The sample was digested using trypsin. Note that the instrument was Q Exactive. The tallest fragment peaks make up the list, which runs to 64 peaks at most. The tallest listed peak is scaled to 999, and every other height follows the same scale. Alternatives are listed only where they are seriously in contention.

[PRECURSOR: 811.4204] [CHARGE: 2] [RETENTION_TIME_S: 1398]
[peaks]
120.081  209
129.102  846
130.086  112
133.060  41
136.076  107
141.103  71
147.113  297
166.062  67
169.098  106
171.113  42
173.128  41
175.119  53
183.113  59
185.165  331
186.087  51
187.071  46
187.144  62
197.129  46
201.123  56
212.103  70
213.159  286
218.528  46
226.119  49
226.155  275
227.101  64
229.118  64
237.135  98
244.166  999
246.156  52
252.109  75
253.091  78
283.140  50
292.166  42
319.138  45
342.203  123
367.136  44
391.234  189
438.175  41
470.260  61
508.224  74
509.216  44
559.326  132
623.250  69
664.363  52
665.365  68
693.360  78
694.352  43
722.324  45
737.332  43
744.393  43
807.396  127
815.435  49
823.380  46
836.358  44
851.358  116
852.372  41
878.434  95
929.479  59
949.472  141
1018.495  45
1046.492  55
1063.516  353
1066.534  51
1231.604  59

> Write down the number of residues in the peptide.
Residue count: 15.

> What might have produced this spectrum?
IVEVDHNAANPAFPK, confident

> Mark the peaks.
147.113 is y1; 244.166 is y2; 391.234 is y3; 559.326 is y5; 744.393 is y7; 815.435 is y8; 929.479 is y9; 1066.534 is y10; 213.159 is b2; 342.203 is b3; 693.360 is b6; 807.396 is b7; 878.434 is b8; 949.472 is b9; 1063.516 is b10; 1231.604 is b12; 129.102 is y1-H2O; 130.086 is y1-NH3; 226.155 is y2-H2O; 1046.492 is b10-NH3; 185.165 is a2; 665.365 is a6; 141.103 is int(PA-CO); 169.098 is int(PA); 186.087 is int(NA); 201.123 is int(VE-CO); 212.103 is int(NP); 229.118 is int(VE); 252.109 is int(HN); 253.091 is int(DH); 283.140 is int(ANP); 367.136 is int(DHN); 438.175 is int(DHNA); 120.081 is immonium F

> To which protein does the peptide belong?
Clathrin heavy chain (AA0117_g6083, A0A177DR56, Alternaria alternata), residues 240 to 254.